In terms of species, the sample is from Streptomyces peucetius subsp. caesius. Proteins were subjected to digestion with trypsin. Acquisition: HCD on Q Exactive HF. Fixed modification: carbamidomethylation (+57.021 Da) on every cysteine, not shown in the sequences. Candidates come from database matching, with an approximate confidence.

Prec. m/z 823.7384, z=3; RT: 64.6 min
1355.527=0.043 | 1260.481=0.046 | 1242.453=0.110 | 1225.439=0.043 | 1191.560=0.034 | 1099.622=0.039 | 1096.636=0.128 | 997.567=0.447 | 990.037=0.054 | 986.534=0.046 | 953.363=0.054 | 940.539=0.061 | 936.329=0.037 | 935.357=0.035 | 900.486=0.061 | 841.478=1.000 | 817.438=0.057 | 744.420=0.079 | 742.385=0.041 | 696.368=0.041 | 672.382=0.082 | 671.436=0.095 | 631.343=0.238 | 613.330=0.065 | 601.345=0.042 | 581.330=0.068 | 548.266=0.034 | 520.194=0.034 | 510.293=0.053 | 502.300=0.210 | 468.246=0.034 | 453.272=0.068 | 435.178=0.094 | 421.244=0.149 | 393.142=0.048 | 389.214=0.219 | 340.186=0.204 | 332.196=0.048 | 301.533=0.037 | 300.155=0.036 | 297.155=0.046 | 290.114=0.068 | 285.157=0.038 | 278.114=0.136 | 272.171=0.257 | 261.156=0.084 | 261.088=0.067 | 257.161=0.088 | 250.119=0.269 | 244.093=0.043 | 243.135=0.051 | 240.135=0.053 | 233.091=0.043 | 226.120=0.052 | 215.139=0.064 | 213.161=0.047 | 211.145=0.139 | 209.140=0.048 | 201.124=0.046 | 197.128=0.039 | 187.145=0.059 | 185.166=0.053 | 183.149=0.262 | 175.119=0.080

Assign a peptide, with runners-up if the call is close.
NYDGSWTEYGSLVGVPIELGANK - 0.99

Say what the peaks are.
261.156 [y2], 332.196 [y3], 389.214 [y4], 502.300 [y5], 631.343 [y6], 744.420 [y7], 841.478 [y8], 421.244 [y8++], 940.539 [y9], 997.567 [y10], 1096.636 [y11], 278.114 [b2], 393.142 [b3], 953.363 [b8], 1260.481 [b11], 613.330 [y6-H2O], 261.088 [b2-NH3], 935.357 [b8-H2O], 936.329 [b8-NH3], 250.119 [a2], 183.149 [int PI-CO], 185.166 [int LV-CO], 197.128 [int VP], 201.124 [int SL], 211.145 [int PI], 213.161 [int LV], 215.139 [int IE-CO], 243.135 [int IE], 300.155 [int ELG], 340.186 [int PIE], 453.272 [int PIEL], 510.293 [int PIELG], 581.330 [int PIELGA]